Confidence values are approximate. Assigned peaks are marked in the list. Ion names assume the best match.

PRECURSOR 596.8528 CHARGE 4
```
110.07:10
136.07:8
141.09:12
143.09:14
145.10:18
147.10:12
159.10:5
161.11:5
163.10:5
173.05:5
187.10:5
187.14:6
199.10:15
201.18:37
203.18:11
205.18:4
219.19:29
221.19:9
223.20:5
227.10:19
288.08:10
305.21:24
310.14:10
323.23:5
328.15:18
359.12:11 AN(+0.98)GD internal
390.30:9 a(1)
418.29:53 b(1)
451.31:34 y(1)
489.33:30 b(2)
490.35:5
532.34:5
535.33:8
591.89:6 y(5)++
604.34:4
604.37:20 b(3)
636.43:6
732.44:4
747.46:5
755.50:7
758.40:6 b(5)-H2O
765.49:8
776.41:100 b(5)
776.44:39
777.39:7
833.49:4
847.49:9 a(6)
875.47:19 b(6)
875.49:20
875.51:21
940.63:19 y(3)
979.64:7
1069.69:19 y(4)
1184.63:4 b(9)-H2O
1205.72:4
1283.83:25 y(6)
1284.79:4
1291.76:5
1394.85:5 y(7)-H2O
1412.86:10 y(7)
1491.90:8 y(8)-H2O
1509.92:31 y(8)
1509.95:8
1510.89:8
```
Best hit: (+304.21)-IAN(+0.98)GDVPETIEGK(+304.21)K(+304.21) - 99%
PTMs: an iTRAQ 8-plex tag on the N-terminus, deamidation on N3, an iTRAQ 8-plex tag on K13 and an iTRAQ 8-plex tag on K14
Calculated monoisotopic mass: 2383.3727 Da
Mass error: +3.9 ppm
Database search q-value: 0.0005
Order taken from the database: G4-D5, G12-K13

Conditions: The sample analysed here came from Arachis hypogaea. Sample conditions: run type: fraction series; material: shell; extract: high-pH reversed-phase peptide fraction; itraq channels: mixed treatment conditions. Proteolytic enzyme: trypsin. Mass spectrometer used: TripleTOF 5600.